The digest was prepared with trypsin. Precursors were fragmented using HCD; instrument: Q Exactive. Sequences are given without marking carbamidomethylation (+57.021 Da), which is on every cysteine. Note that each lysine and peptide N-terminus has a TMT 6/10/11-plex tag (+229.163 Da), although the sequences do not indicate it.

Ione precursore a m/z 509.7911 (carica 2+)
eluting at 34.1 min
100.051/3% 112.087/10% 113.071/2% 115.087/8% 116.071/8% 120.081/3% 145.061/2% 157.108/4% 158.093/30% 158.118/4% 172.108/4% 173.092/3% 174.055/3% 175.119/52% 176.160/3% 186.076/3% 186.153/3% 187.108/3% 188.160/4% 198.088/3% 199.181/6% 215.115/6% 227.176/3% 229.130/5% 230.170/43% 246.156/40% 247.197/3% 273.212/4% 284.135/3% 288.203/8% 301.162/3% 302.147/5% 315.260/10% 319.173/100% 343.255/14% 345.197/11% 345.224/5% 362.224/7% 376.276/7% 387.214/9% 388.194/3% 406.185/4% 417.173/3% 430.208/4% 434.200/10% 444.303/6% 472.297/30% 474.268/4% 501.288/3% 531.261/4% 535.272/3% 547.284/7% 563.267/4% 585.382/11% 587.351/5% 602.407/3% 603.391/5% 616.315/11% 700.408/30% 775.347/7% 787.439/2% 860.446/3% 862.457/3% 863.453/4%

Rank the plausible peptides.
  LELN(+0.98)SGR (confident, 99%)

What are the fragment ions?
y1 175.119, y3 319.173, y4 434.200, y5 547.284, b1 343.255, b2 472.297, b3 585.382, b4 700.408, b5 787.439, y1-H2O 157.108, y1-NH3 158.093, y2-NH3 215.115, y3-H2O 301.162, y3-NH3 302.147, y4-NH3 417.173, a1 315.260, a2 444.303, internal SG 145.061, immonium R-NH3 112.087, whole tag 230.170

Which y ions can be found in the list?
y1, y3, y4 and y5.

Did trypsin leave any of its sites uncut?
None present.